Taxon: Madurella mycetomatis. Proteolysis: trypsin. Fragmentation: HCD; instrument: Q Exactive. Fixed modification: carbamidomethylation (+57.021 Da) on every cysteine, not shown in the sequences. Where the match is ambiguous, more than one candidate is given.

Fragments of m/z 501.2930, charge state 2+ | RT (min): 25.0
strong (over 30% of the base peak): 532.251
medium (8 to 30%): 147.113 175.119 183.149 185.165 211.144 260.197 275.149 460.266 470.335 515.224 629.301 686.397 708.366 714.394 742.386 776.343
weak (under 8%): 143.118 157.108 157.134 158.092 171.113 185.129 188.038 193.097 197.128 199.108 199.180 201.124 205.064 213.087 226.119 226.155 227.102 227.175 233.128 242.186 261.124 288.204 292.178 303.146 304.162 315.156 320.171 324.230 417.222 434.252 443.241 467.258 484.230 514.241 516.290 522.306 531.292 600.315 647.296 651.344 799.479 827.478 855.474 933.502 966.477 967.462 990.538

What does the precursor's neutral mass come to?
With 1.00728 as the proton mass, (m/z − 1.00728) × 2 = 1000.571 Da.

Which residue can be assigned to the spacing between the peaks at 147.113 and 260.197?
The gap is 113.084, which matches leucine or isoleucine (L/I), residue mass 113.084.

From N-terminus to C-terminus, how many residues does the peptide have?
8 residues.

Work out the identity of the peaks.
532.251 (b4) | 714.394 (a6) | 742.386 (b6) | 147.113 (y1) | 629.301 (b5) | 260.197 (y2) | 211.144 (int PL) | 515.224 (b4-17) | 470.335 (y4) | 183.149 (int PL-28) | 827.478 (a7) | 417.222 (b3) | 199.180 (int LI-28) | 303.146 (b2-17) | 320.171 (b2) | 292.178 (a2) | 242.186 (y2-18) | 315.156 (b5^2) | 514.241 (b4-18) | 233.128 (int YP-28) | 227.175 (int LI) | 324.230 (int PLI) | 261.124 (int YP) | 855.474 (b7) | 213.087 (int PD)

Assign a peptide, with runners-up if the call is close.
RYPDPLIK
Match confidence: 99%